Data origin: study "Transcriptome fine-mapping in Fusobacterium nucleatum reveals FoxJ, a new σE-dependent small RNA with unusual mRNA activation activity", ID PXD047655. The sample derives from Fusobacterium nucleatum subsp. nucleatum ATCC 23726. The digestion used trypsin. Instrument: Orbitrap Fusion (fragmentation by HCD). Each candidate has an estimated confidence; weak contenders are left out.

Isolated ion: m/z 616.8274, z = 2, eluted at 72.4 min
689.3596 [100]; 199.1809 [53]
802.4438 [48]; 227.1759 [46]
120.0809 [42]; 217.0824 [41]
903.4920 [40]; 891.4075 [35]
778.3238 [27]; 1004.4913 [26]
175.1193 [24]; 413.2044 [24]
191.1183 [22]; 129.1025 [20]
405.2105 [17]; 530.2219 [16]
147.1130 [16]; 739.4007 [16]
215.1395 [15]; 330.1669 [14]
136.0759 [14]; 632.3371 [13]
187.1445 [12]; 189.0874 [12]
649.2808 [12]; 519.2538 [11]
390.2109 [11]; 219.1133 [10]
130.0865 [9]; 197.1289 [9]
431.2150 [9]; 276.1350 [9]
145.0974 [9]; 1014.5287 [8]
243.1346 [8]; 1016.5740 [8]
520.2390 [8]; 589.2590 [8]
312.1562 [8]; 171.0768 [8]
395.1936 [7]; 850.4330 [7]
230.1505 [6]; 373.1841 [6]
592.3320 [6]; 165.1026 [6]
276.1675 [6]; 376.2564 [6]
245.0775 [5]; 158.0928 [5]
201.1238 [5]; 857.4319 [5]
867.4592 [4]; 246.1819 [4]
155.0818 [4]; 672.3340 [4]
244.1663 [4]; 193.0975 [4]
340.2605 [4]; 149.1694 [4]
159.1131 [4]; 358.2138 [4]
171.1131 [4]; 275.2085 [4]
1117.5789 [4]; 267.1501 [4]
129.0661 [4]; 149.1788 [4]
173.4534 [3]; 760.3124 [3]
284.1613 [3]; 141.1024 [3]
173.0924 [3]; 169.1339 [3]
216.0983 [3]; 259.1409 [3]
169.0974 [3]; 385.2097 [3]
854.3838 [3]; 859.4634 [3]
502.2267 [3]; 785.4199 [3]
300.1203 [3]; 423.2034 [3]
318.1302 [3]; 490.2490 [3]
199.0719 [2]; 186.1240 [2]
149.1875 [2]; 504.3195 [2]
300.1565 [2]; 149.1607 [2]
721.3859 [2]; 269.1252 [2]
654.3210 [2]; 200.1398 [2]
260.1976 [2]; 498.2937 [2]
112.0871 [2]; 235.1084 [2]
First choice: TDLTIGLENTR, 99%
Chemical formula: C51H89N15O20
Theoretical neutral mass: 1231.6408 Da
Mass error: -0.5 ppm
Matched intensity: 38%
Protein: Autotransporter beta-domain protein (HMPREF0397_0697, D5RBW2)
Neutral mass: 1231.640 Da
Order taken from the database: T1-D2
Peak assignments: 112.0871 (R-NH3 immonium), 158.0928 (y1-NH3), 175.1193 (y1), 189.0874 (a2), 199.0719 (b2-H2O), 217.0824 (b2), 259.1409 (y2-NH3), 276.1675 (y2), 300.1565 (internal-GLE), 312.1562 (b3-H2O), 330.1669 (b3), 373.1841 (y3-NH3), 390.2109 (y3), 413.2044 (b4-H2O), 431.2150 (b4), 502.2267 (y4-NH3), 519.2538 (y4), 632.3371 (y5), 672.3340 (y6-NH3), 689.3596 (y6), 785.4199 (y7-NH3), 802.4438 (y7), 903.4920 (y8), 1016.5740 (y9)